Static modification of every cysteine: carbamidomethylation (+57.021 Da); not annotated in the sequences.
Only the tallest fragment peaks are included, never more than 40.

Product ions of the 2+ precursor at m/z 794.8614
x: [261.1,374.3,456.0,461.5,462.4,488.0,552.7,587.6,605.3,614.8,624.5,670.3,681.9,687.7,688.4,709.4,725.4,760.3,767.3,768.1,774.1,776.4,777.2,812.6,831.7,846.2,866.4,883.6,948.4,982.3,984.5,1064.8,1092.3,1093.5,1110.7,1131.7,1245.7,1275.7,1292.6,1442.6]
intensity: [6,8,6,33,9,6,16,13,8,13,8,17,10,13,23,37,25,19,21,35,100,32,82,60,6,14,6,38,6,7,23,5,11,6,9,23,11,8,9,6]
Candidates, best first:
1. VDENM[+15.9949]TASTYSLNK (0.99)
Formula: C65H105N17O27S; Precursor mass error: -0.3 ppm; Explained intensity: 50%; Cleavages seen: 11 of 13; Protein match: Protein TANC2 (TANC2, Q9HCD6); Protein's organism: Homo sapiens; Stretches of unproven order: V1-E3
Annotation: y2+ 261.1 | y3+ 374.3 | y4+ 461.5 | y4+ 13C 462.4 | b5+ 605.3 | y5+ 624.5 | b6-H2O+ 688.4 | y6+ 725.4 | b7-NH3+ 760.3 | b7+ 777.2 | y7+ 812.6 | y8-NH3+ 866.4 | y8+ 883.6 | b9-NH3+ 948.4 | y9+ 984.5 | y10+ 1131.7 | y11+ 1245.7 | b13+ 1442.6

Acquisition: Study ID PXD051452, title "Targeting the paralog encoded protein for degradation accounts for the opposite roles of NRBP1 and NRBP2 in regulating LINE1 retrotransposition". The sample is from Homo sapiens. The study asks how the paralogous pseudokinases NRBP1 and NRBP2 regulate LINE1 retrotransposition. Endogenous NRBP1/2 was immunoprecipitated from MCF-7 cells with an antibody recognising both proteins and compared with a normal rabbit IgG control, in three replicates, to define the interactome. Conditions of this sample: strain: MCF-7; material: cells; extract: immunoprecipitate, in-gel trypsin digest. Peptides were produced with trypsin as the protease. Fragment tolerance: 0.5 m/z.